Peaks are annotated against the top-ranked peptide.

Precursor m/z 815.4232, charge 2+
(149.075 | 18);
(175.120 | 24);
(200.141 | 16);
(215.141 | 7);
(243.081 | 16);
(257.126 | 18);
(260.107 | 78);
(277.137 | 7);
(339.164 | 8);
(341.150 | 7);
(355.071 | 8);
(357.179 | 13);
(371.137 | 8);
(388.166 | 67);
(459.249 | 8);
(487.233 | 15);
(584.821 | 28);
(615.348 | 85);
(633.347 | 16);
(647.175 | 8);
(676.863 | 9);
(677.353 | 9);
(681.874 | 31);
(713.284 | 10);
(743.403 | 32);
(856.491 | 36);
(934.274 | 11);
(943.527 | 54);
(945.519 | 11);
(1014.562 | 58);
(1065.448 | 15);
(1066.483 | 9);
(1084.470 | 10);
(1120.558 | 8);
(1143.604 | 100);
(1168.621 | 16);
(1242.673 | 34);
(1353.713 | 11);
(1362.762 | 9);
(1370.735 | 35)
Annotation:
y1	175.120
internal TL	215.141
b2-NH3	243.081
internal QQ	257.126
b2	260.107
internal QVE	357.179
b3-NH3	371.137
b3	388.166
b4	487.233
y5	615.348
y12-H2O 2+	676.863
y12-NH3 2+	677.353
y6	743.403
y7	856.491
y8	943.527
y9	1014.562
y10	1143.604
y11	1242.673
y12-NH3	1353.713
y12	1370.735
Top candidate: MQQVEASLQPETLR (0.99)
Matched intensity: 74%
Bond coverage: 9 of 13
Precursor neutral mass: 1628.832 Da

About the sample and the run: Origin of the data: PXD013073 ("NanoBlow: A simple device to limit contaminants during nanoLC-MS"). This one is from Mus musculus. Sample conditions: material: brain tryptic digest; dose: 100 ng peptide injected. The protease here was trypsin. Spectra were acquired by HCD fragmentation; the instrument was Q Exactive.